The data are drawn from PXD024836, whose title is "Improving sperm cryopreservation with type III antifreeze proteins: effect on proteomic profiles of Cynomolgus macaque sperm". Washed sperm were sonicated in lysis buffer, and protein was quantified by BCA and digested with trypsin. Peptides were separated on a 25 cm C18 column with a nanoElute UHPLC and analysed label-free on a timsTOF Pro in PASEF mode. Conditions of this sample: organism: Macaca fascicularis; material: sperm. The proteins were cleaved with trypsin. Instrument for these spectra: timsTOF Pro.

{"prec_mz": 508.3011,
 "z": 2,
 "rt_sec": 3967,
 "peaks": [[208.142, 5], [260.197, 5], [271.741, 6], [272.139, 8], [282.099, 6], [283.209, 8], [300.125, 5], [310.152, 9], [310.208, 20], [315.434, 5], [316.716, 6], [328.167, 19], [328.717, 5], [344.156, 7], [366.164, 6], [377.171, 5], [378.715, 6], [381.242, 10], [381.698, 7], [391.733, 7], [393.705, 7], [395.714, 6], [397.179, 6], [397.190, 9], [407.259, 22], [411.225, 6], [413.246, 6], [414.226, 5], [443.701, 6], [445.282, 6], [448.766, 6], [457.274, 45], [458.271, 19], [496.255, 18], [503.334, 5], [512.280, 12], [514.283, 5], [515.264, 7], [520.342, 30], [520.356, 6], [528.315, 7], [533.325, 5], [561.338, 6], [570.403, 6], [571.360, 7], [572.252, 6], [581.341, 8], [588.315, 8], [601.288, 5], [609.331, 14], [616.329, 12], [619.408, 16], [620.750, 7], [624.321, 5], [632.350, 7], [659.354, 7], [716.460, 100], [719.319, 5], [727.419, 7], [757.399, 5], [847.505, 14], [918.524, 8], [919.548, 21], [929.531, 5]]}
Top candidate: PAMPVIFIK
Confidence: firm, 99%
PTMs: none | Elemental formula: C50H82N10O10S | Monoisotopic mass: 1014.5936 Da | Mass error: -5.9 ppm | Intensity explained: 46% | Backbone bonds with an ion: 7 of 8 | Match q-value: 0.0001 | Order not fixed by the main ion series: I8-K9
Peak identities:
y2 260.197
a3 272.139
y5^2+ 310.208
internal MPV 328.167
b4 397.190
y3 407.259
internal PVIF 457.274
b5 496.255
y4 520.356
a6 581.341
b6 609.331
y5 619.408
y6 716.460
y7 847.505
y8 918.524